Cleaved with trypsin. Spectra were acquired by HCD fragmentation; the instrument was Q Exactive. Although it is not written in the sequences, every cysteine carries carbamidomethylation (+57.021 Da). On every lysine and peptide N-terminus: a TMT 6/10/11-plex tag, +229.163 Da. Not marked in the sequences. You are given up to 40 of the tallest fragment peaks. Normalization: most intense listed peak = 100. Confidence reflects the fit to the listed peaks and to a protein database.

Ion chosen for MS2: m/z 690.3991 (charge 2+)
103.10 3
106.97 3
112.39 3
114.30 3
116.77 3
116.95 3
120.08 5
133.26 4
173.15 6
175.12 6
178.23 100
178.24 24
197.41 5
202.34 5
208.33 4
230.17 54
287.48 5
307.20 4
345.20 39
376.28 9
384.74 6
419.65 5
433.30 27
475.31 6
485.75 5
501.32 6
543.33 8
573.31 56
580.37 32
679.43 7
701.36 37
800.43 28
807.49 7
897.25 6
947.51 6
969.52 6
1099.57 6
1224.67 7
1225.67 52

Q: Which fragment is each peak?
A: y1 +K at 376.28, y2 +G at 433.30, y3 +F at 580.37, y4 +V at 679.43, y5 +Q at 807.49, b1 +D at 345.20, b3 +ID at 573.31, b4 +Q at 701.36, b5 +V at 800.43, b6 +F at 947.51, imm(F) at 120.08, tag ion at 230.17

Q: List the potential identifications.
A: DIDQVFGK
Match confidence: 99%

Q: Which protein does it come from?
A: DNA-binding protein SMUBP-2 (Ighmbp2, Q9EQN5), residues 298 to 305.